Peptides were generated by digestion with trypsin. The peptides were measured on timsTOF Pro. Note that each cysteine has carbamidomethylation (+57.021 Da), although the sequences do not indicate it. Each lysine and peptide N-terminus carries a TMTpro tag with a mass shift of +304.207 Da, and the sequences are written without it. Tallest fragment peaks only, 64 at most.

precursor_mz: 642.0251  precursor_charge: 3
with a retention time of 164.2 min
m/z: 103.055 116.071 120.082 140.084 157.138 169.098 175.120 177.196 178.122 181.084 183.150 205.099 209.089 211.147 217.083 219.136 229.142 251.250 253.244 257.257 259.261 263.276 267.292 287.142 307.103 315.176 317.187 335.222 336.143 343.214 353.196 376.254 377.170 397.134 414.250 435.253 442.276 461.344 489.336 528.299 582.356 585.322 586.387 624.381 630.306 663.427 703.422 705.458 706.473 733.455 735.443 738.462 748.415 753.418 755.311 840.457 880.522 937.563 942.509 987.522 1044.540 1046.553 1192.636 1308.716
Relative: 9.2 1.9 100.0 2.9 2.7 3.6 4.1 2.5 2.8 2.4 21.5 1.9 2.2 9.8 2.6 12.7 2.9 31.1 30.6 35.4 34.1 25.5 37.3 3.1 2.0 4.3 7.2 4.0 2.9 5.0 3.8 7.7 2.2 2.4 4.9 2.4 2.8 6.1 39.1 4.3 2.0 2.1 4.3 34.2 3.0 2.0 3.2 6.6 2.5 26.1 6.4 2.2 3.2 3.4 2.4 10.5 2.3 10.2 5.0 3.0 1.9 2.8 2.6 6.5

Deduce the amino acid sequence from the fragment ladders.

Precursor at m/z 642.0251 and 3+, hence neutral mass 1923.053 Da.

y ions read from the C-terminal end; the starting point is water plus a proton (19.018):
y1 175.120: +156.102 = R
y3 343.214: +168.094 = maybe A + P; order not shown
y4 414.250: +71.036 = A
y6 624.381: +210.131 = maybe L/I + P; order not shown
y7 753.418: +129.037 = E
y8 840.457: +87.039 = S
y9 987.522: +147.065 = F
y10 1044.540: +57.018 = G
From the last y ion up to MH+: 879.52 = an unassigned stretch

b series, read from the N-terminus, beginning at a proton (1.007):
b1 376.254: +375.247 = A with the terminal +304.21
b2 489.336: +113.082 = L/I
b3 586.387: +97.051 = P
b4 733.455: +147.068 = F
b5 880.522: +147.067 = F
b6 937.563: +57.041 = G

Partial sequence: ALPFFGFSE<gap 210.131>A<gap 168.094>R. Leu and Ile weigh the same, so both are written L.

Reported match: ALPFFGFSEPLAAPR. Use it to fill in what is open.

PL accounts for the 210.131 gap (calc. 210.137).
AP accounts for the 168.094 gap (calc. 168.090).
The whole peptide comes to 1923.058 Da, against 1923.053 measured.

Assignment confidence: firm, 99%
Fragment assignments:
| m/z | ion |
|---|---|
| 120.082 | F immonium |
| 489.336 | b2 |
| 624.381 | y6 |
| 733.455 | b4 |
| 840.457 | y8 |
| 937.563 | b6 |
| 376.254 | b1 |
| 705.458 | a4 |
| 461.344 | a2 |
| 343.214 | y3 |
| 414.250 | y4 |
| 586.387 | b3 |
| 175.120 | y1 |
| 169.098 | AP internal |
| 753.418 | y7 |
| 987.522 | y9 |
| 217.083 | SE internal |
| 880.522 | b5 |
| 1044.540 | y10 |
| 205.099 | FG internal |